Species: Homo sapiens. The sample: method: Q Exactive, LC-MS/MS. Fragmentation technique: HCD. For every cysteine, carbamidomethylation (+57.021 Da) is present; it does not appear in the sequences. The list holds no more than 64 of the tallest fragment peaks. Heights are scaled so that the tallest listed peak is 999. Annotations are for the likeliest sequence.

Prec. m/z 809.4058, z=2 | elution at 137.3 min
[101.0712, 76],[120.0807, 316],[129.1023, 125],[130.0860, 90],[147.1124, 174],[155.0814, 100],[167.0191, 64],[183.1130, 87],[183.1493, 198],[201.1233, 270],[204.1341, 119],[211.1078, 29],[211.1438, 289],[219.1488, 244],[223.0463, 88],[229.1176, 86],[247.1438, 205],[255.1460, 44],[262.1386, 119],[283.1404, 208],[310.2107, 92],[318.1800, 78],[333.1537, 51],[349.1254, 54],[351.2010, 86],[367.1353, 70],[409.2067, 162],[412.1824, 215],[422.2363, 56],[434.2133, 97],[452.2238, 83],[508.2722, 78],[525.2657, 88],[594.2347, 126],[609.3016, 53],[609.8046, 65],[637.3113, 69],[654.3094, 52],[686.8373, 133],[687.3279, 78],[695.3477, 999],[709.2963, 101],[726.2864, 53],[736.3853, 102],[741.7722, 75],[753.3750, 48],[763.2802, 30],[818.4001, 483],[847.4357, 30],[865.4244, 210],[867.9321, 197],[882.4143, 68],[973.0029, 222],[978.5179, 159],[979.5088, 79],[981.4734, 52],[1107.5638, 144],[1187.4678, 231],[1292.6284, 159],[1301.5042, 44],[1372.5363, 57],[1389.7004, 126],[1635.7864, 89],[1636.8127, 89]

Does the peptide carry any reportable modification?
None.

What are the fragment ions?
147.1124 y1 +K, 262.1386 y2 +D, 409.2067 y3 +F, 508.2722 y4 +V, 637.3113 y5 +E, 736.3853 y6 +V, 865.4244 y7 +E, 978.5179 y8 +I, 1107.5638 y9 +E, 1292.6284 y11 +GQ, 1389.7004 y12 +P, 695.3477 y12 2+, 229.1176 b2 +EV, 753.3750 b7, 882.4143 b8 +E, 981.4734 b9 +V, 129.1023 y1-H2O, 130.0860 y1-NH3, 609.3016 y10-H2O 2+, 609.8046 y10-NH3 2+, 686.8373 y12-NH3 2+, 211.1078 b2-H2O, 201.1233 a2, 155.0814 int PG, 219.1488 int VF-CO, 247.1438 int VF, 283.1404 int PGQ, 412.1824 int PGQE, 525.2657 int PGQEI, 654.3094 int PGQEIE, 101.0712 imm. Q, 120.0807 imm. F

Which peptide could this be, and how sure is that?
EVPGQEIEVEVFDK, confident, 99%

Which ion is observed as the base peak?
m/z 695.3477, ion y12 2+, the last 12 residues (PGQEIEVEVFDK), charge 2+.

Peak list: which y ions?
y1, y2, y3, y4, y5, y6, y7, y8, y9, y11 and y12.